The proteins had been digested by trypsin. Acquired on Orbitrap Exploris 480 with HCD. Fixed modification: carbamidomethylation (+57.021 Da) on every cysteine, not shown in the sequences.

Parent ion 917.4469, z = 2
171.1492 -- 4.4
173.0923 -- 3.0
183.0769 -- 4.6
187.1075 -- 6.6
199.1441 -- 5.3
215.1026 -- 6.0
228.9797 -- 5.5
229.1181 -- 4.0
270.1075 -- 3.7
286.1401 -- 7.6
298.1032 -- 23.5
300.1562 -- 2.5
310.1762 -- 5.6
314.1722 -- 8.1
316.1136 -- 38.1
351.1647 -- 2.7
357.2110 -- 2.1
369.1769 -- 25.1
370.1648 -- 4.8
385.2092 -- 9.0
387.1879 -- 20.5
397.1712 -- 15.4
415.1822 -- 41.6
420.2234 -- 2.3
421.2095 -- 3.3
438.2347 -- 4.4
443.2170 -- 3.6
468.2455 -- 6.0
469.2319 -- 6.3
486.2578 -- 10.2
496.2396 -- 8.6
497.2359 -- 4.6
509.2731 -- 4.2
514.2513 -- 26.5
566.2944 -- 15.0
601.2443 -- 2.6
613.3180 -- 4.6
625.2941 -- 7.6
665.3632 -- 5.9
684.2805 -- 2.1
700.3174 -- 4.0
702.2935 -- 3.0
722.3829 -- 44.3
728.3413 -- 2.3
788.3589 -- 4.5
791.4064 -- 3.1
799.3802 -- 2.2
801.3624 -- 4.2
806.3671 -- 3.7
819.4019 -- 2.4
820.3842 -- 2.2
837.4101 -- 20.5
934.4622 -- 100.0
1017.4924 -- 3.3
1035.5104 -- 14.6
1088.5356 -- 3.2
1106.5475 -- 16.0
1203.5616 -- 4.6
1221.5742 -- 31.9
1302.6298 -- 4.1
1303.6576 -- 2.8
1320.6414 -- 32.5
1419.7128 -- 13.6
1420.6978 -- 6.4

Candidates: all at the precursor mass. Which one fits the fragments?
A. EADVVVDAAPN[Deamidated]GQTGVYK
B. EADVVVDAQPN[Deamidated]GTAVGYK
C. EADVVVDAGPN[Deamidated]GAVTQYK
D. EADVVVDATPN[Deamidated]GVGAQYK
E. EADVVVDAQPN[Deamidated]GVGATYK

Answer: D

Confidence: 0.99
Peak identities: 171.1492 internal VV-CO, 173.0923 a2, 183.0769 b2-H2O, 187.1075 internal DV-CO, 199.1441 internal VV, 215.1026 internal DV, 270.1075 internal PN[Deamidated]G, 286.1401 internal ADV, 298.1032 b3-H2O, 310.1762 y2, 314.1722 internal DVV, 316.1136 b3, 369.1769 internal PN[Deamidated]GV, 385.2092 internal ADVV, 387.1879 a4, 397.1712 b4-H2O, 415.1822 b4, 420.2234 y3-H2O, 421.2095 y3-NH3, 438.2347 y3, 486.2578 a5, 496.2396 b5-H2O, 497.2359 internal PN[Deamidated]GVGA, 509.2731 y4, 514.2513 b5, 566.2944 y5, 613.3180 b6, 665.3632 y6, 722.3829 y7, 728.3413 b7, 799.3802 b8, 820.3842 y8-NH3, 837.4101 y8, 934.4622 y9, 1017.4924 y10-H2O, 1035.5104 y10, 1088.5356 y11-H2O, 1106.5475 y11, 1203.5616 y12-H2O, 1221.5742 y12, 1302.6298 y13-H2O, 1320.6414 y13, 1419.7128 y14